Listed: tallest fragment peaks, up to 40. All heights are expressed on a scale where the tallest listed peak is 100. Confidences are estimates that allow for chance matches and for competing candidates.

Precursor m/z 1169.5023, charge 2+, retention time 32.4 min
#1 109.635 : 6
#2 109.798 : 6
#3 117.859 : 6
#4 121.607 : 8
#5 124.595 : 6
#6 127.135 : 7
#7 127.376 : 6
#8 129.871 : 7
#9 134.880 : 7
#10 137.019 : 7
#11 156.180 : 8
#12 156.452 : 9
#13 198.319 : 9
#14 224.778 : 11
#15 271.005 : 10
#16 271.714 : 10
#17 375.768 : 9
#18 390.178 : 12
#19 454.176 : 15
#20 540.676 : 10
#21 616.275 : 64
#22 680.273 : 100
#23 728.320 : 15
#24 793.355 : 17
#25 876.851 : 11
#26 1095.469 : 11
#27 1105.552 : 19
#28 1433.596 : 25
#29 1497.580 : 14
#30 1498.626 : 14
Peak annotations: y3 +C[+57.0215]M[+15.9949]K 454.176, y5 +PE 680.273, y6 +L 793.355, y12 1497.580, b6 728.320, y3-CH4SO 390.178, y5-CH4SO 616.275, y12-CH4SO 1433.596
Leading candidate: INDQQEIAEQM[+15.9949]NDLPEC[+57.0215]M[+15.9949]K
How sure: probable
PTMs: oxidation on M11, carbamidomethylation on C17 and oxidation on M18
Monoisotopic mass: 2336.9923 Da
Precursor mass error: -1.0 ppm
Share of listed intensity explained: 57%
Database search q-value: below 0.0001
Protein match: ATP synthase subunit alpha (atpA, A0A0H5B643)
Organism: Prevotella intermedia
Residues the ladder does not order: I1-E6, A8-D13, P15-E16, C17-K19

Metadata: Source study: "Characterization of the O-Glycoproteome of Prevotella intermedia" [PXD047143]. Sampled organism(s): Prevotella intermedia ATCC 25611 = DSM 20706. Conditions of this sample: strain: ATCC 25611. The proteins underwent trypsin digestion. Recorded on Orbitrap Fusion Lumos.